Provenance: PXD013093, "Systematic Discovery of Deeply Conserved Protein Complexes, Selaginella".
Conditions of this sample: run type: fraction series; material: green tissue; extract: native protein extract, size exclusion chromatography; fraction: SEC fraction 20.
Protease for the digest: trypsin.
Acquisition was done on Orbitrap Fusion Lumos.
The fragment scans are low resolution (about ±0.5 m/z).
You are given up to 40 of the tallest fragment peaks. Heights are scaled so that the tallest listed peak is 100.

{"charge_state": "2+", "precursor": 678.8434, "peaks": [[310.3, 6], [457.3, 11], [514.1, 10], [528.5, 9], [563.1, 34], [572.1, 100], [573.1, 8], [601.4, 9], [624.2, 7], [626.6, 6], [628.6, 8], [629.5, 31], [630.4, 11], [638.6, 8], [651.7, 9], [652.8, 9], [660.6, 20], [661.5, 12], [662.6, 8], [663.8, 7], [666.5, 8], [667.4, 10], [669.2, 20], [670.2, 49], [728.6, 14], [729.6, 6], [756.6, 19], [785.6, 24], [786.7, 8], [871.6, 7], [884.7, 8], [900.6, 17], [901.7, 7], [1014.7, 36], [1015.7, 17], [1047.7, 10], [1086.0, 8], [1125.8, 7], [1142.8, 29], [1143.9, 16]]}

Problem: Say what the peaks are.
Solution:
- 310.3: y2 +YK
- 528.5: y4 +AF
- 785.6: y7 +GVT
- 1014.7: y9 +ND
- 1142.8: y10 +Q
- 572.1: y10++
- 628.6: y11++ +L
- 1047.7: b10
- 1125.8: y10-NH3
- 563.1: y10-H2O++
- 601.4: a6
- 457.3: y3 or b4
- 629.5: y5 or b6
- 728.6: y6 or b7
- 900.6: y8 or b9
- 670.2: precursor-H2O++
- 786.7: y7 13C
- 1015.7: y9 13C
- 1143.9: y10 13C

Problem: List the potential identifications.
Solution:
1. TLQNDGVTAFYK (confident, 99%)